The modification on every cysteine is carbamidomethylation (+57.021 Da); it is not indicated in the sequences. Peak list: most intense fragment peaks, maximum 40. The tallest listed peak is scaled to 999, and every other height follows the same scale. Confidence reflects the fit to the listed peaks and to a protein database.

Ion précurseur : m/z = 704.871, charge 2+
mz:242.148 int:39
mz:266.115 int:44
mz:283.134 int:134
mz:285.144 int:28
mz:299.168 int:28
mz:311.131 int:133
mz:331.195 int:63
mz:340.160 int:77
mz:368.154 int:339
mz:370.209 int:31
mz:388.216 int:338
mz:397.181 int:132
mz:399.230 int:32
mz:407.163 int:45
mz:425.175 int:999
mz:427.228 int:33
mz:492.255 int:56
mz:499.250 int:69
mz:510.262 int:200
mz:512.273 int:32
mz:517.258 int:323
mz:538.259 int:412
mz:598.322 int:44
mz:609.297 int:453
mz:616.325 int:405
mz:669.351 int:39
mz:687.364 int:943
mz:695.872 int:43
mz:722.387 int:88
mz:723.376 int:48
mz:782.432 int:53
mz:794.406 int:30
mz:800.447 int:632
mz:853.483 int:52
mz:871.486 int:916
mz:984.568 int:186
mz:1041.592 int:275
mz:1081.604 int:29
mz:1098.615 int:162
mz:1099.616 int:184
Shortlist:
1. (pyro)-EAGAGGLAIAVEGPSK - 75%
2. something unlisted - 25%
Marked peaks:
242.148 → int(GLA)
299.168 → int(AGGL)
311.131 → b4
331.195 → y3
340.160 → a5
368.154 → b5
370.209 → y4-H2O
388.216 → y4
397.181 → a6
407.163 → b6-H2O
425.175 → b6
499.250 → y5-H2O
510.262 → a7
517.258 → y5
538.259 → b7
598.322 → y6-H2O
609.297 → b8
616.325 → y6
669.351 → y7-H2O
687.364 → y7
695.872 → precursor-H2O++
722.387 → b9
782.432 → y8-H2O
800.447 → y8
853.483 → y9-H2O
871.486 → y9
984.568 → y10
1041.592 → y11
1098.615 → y12
1099.616 → y12 iso1

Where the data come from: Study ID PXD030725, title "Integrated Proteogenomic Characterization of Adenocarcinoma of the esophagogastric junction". The sample derives from Homo sapiens. The sample: material: esophagogastric junction tissue. The enzyme used for digestion was trypsin. Note that the instrument was autoflex.